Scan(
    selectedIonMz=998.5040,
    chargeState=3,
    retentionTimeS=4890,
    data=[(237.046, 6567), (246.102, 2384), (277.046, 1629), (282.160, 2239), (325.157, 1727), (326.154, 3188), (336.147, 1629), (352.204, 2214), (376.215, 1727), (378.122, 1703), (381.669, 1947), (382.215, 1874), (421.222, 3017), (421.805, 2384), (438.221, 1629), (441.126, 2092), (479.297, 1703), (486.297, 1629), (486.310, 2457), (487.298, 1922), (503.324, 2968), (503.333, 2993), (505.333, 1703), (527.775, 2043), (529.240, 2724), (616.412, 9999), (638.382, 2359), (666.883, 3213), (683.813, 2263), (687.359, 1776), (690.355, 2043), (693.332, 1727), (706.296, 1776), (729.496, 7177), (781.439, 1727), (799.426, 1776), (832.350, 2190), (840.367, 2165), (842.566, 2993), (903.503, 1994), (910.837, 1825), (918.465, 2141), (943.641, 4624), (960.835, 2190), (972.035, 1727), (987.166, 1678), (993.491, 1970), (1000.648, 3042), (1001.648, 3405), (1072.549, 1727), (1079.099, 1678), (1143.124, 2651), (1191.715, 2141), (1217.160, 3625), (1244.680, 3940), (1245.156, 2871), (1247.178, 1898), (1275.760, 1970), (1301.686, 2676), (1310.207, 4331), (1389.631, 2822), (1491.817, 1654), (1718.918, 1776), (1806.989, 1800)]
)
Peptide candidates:
1) DC[+45.9877]LQGFQLTHSLGGGTGSGMGTLLISKIR 75%
2) DC[+45.9877]LQGFQLTHSLGGGTGSGMGTLLLSKIR 10%
The I/L forms fit the peaks equally well.
Measured neutral mass: 2992.490 Da
Peak labels, assuming the first:
b3	378.122
y4-NH3	486.310
y4	503.333
y5	616.412
y12²⁺	638.382
y13²⁺	666.883
y6	729.496
y7	842.566
y8	943.641
y9	1000.648
y9 iso1	1001.648
y25²⁺	1244.680
y12	1275.760
b12	1389.631

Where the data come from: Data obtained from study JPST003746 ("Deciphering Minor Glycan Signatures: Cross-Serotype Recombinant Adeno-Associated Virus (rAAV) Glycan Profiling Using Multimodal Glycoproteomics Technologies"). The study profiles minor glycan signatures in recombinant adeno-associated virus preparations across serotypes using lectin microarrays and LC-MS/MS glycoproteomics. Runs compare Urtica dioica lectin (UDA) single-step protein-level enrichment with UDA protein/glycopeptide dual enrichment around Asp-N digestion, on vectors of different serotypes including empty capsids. The digesting enzyme was Asp-N. Spectra were acquired on timsTOF fleX MALDI-2.